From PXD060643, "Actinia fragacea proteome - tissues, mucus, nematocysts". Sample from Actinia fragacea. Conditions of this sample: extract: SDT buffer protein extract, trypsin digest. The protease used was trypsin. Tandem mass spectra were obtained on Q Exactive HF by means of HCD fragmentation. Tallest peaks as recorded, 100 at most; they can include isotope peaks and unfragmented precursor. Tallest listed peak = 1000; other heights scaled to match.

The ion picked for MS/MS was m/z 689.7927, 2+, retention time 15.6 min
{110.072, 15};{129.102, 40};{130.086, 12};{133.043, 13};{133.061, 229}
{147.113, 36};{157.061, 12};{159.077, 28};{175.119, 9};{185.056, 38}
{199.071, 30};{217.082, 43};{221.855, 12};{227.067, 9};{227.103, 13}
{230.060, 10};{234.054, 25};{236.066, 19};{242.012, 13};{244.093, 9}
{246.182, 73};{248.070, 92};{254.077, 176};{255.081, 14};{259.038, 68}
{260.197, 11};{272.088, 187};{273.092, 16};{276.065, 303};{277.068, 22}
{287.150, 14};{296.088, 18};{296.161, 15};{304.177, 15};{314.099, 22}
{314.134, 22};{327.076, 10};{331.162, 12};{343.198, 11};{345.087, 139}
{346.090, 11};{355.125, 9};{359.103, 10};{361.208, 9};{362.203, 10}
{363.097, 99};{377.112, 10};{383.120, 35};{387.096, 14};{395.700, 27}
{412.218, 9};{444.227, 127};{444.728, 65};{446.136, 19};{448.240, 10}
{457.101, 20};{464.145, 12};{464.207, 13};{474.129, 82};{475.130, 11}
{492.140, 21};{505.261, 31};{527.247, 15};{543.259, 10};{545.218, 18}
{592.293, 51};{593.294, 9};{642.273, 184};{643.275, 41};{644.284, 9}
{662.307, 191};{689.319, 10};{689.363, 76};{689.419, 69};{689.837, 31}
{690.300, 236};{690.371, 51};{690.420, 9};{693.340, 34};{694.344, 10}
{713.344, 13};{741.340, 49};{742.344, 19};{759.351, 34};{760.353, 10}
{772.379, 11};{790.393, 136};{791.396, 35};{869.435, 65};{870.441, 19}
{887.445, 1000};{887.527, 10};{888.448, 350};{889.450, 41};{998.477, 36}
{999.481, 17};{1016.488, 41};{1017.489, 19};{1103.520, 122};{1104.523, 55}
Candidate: DC(+57.02)SEPPTSGSDVK - 0.99
Elemental formula: C54H87N15O25S
Monoisotopic mass: 1377.5718 Da
Mass error: -0.7 ppm
Explained intensity: 62%
Cleavages seen: 11 of 12
Protein match: Cellular nucleic acid-binding protein-like (LOC116305876, A0A6P8IX35)
Residues: 170-182
Residues whose order the peaks leave open: D1-C2
Peaks accounted for:
- y1-18, 129.102
- y1-17, 130.086
- imm C(cam), 133.043
- y1, 147.113
- internal SE-18, 199.071
- internal SE, 217.082
- internal EP, 227.103
- y2, 246.182
- a2, 248.070
- b2, 276.065
- b2 isotope, 277.068
- internal PPT, 296.161
- internal SEP, 314.134
- y3-18, 343.198
- b3-18, 345.087
- b3-18 isotope, 346.090
- internal C(+57.02)SE-18, 359.103
- y3, 361.208
- b3, 363.097
- internal C(+57.02)SE, 377.112
- y8^2, 395.700
- y9^2, 444.227
- y9^2 isotope, 444.728
- y4, 448.240
- a4, 464.145
- b4-18, 474.129
- b4-18 isotope, 475.130
- b4, 492.140
- y5, 505.261
- internal PPTSGS, 527.247
- y11-18^2, 543.259
- internal PTSGSD, 545.218
- y6, 592.293
- y6 isotope, 593.294
- y7, 693.340
- y7 isotope, 694.344
- y8-18, 772.379
- y8, 790.393
- y8 isotope, 791.396
- y9-18, 869.435
- y9-18 isotope, 870.441
- y9, 887.445
- y9 isotope, 888.448
- y9 2nd isotope, 889.450
- y10-18, 998.477
- y10-18 isotope, 999.481
- y10, 1016.488
- y10 isotope, 1017.489
- y11, 1103.520
- y11 isotope, 1104.523